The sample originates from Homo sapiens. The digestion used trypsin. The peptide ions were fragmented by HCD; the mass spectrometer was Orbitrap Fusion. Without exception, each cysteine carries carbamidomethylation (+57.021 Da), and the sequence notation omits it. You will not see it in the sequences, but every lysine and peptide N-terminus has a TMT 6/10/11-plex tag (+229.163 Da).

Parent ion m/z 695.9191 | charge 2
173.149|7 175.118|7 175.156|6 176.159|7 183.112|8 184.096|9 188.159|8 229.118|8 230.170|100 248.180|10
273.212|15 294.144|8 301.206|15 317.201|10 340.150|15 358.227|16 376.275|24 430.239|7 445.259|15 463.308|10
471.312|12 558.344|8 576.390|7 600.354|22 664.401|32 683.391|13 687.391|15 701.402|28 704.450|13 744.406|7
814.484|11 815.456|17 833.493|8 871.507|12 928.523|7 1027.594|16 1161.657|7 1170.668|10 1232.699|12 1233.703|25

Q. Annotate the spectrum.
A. tag ion 230.170, b1 317.201, y1 376.275, b2 445.259, y2 463.308, b3 558.344, y3 576.390, b4 687.391, y5 704.450, b5 744.406, b6 815.456, y6 833.493, b7 928.523

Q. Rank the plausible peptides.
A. SQLEGALSK
Reliability: 99%

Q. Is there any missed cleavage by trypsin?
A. Missed sites: 0.

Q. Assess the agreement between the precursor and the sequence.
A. The calculated m/z equals 695.9189; accordingly, the error equals +0.2 ppm.

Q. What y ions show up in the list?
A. y1, y2, y3, y5 and y6.